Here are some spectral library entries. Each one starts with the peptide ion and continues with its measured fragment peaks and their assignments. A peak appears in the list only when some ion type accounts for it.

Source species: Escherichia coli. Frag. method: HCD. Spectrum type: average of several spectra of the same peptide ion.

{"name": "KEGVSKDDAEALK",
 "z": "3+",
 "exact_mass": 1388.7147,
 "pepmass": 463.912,
 "peaks": {"101.1077": [3, "a1"],"102.0553": [7, "immonium E"],"129.1024": [100, "y1-H2O"],"130.0864": [28, "y1-NH3"],"147.1128": [38, "y1"],"157.0972": [2, "int GV"],"198.1238": [3, "int SK-H2O"],"199.1077": [2, "b4-NH3^2"],"203.0661": [3, "int DD-CO"],"216.1344": [8, "int SK"],"231.0611": [2, "int DD"],"240.1341": [9, "b2-H2O"],"241.1181": [4, "b2-NH3"],"242.1862": [2, "y2-H2O"],"258.1447": [5, "b2"],"260.1969": [9, "y2"],"272.1240": [4, "int AEA"],"316.1139": [2, "int DAE"],"331.2338": [8, "y3"],"386.2397": [2, "a4"],"387.1511": [3, "int DAEA"],"397.2077": [2, "b4-NH3"],"414.2349": [3, "b4"],"431.1407": [2, "int DDAE"],"445.2336": [5, "y8^2"],"460.2768": [4, "y4"],"483.2567": [2, "b5-H2O"],"488.7507": [5, "y9^2"],"501.2668": [3, "b5"],"531.3142": [8, "y5"],"566.7961": [9, "y11^2"],"622.3117": [7, "b12^2"],"631.3173": [9, "y12^2"],"646.3410": [8, "y6"],"761.3672": [15, "y7"],"889.4624": [3, "y8"],"976.4945": [6, "y9"]}}
Certainty: 99%

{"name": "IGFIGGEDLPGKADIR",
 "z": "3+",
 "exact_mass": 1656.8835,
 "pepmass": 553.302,
 "peaks": {"120.0813": [100, "immonium F"],"143.1184": [11, "a2"],"171.1132": [19, "b2"],"175.1198": [22, "y1"],"244.0935": [13, "int GGE"],"288.2037": [63, "y2"],"359.1215": [11, "int GGED"],"378.7230": [10, "y7^2"],"435.2663": [5, "y8^2"],"469.2456": [9, "int PGKAD"],"614.3224": [22, "y12^2"],"670.8659": [10, "y13^2"],"756.4393": [59, "y7"],"772.9101": [7, "y15^2"],"869.5212": [8, "y8"],"1227.6285": [9, "y12"]}}
Certainty: 99%

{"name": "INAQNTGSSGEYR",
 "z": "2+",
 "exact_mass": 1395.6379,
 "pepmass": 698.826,
 "peaks": {"136.0758": [14, "immonium Y"],"175.1194": [20, "y1"],"200.1033": [20, "int AQ"],"200.1392": [11, "a2"],"211.1080": [16, "b2-NH3"],"228.1346": [82, "b2"],"299.1717": [45, "b3"],"338.1824": [30, "y2"],"524.2470": [19, "y4"],"611.2784": [22, "y5"],"689.8157": [16, "precursor-H2O^2"],"690.3174": [17, "precursor-NH3^2"],"755.3319": [82, "y7"],"856.3793": [60, "y8"],"953.3993": [21, "y9-NH3"],"970.4222": [100, "y9"],"1081.4535": [17, "y10-NH3"],"1098.4785": [34, "y10"],"1169.5162": [50, "y11"]}}
Certainty: 99%